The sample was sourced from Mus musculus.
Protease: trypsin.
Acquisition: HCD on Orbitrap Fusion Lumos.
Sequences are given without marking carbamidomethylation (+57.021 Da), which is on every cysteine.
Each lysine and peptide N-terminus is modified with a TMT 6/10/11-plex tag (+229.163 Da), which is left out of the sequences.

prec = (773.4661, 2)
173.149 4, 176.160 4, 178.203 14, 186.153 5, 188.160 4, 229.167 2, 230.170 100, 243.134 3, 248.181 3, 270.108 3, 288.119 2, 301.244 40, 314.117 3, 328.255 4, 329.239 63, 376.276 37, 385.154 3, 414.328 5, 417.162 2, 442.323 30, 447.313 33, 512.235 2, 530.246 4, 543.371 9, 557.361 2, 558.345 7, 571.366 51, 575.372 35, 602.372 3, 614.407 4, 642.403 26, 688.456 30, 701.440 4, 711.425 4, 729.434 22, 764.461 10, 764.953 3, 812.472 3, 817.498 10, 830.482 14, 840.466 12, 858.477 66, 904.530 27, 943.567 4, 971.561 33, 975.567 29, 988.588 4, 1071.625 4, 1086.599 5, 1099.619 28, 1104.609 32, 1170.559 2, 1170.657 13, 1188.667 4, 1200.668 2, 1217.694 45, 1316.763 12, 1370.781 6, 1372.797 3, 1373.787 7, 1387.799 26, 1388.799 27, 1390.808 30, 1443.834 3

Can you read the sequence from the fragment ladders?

Since the precursor at m/z 773.4661 has charge 2+, its neutral mass is 1544.918 Da.

y ladder as read from the C-terminus, with water plus a proton (19.018) as the base:
y1 376.276: +357.258 = K(+229.16)
y2 447.313: +71.037 = A
y3 575.372: +128.059 = Q
y4 688.456: +113.084 = L/I
y5 817.498: +129.042 = E
y6 904.530: +87.032 = S
y7 975.567: +71.037 = A
y8 1104.609: +129.042 = E
y9 1217.694: +113.085 = L/I
MH+ minus the last y ion: 328.23 = V with the terminal +229.16

From the N-terminus, the b series, with one proton (1.007) as its origin:
b1 329.239: +328.232 = V with the terminal +229.16
b2 442.323: +113.084 = L/I
b3 571.366: +129.043 = E
b4 642.403: +71.037 = A
b5 729.434: +87.031 = S
b6 858.477: +129.043 = E
b7 971.561: +113.084 = L/I
b8 1099.619: +128.058 = Q
b9 1170.657: +71.038 = A
The whole peptide (MH+ - H2O) lies 357.26 above the last b ion, matching K(+229.16)

The match is VIEASEIQAK (calculated mass 1544.918 Da). The steps do not tell L from I, so the letters chosen there are not shown by the ladders.

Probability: 99%
Ion assignments: 230.170: cleaved tag; 243.134: int. IE; 270.108: int. EAS-H2O; 288.119: int. EAS; 301.244: a1; 329.239: b1; 376.276: y1; 414.328: a2; 417.162: int. EASE; 442.323: b2; 447.313: y2; 543.371: a3; 557.361: y3-H2O; 558.345: y3-NH3; 571.366: b3; 575.372: y3; 614.407: a4; 642.403: b4; 688.456: y4; 701.440: a5; 711.425: b5-H2O; 729.434: b5; 764.461: p-H2O 2+; 764.953: p-NH3 2+; 817.498: y5; 830.482: a6; 840.466: b6-H2O; 858.477: b6; 904.530: y6; 943.567: a7; 971.561: b7; 975.567: y7; 1071.625: a8; 1086.599: y8-H2O; 1099.619: b8; 1104.609: y8; 1170.657: b9; 1200.668: y9-NH3; 1217.694: y9